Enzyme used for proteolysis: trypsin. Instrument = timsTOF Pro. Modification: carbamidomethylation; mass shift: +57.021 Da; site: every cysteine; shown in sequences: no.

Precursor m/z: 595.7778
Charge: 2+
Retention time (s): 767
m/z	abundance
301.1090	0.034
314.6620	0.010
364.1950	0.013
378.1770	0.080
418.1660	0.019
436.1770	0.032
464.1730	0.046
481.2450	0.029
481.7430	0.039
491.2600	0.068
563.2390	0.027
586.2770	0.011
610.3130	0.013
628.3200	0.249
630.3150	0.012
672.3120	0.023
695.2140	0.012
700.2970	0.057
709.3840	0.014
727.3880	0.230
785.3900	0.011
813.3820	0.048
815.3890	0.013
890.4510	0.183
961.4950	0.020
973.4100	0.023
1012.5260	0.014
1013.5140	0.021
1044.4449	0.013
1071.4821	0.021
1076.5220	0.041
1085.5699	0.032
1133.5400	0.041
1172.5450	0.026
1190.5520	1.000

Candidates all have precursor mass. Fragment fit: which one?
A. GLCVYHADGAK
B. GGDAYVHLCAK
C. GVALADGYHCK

B

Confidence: 99%
Assignments: 1190.5520 = precursor; 628.3200 = y5; 727.3880 = y6; 890.4510 = y7; 378.1770 = y3; 491.2600 = y4; 700.2970 = b7; 813.3820 = b8; 464.1730 = b5; 1133.5400 = y10; 1076.5220 = y9; 301.1090 = b4; 436.1770 = a5; 481.2450 = y8(2+); 563.2390 = b6; 973.4100 = b9; 961.4950 = y8; 1044.4449 = b10; 364.1950 = y6(2+); 785.3900 = a8; 314.6620 = y5(2+)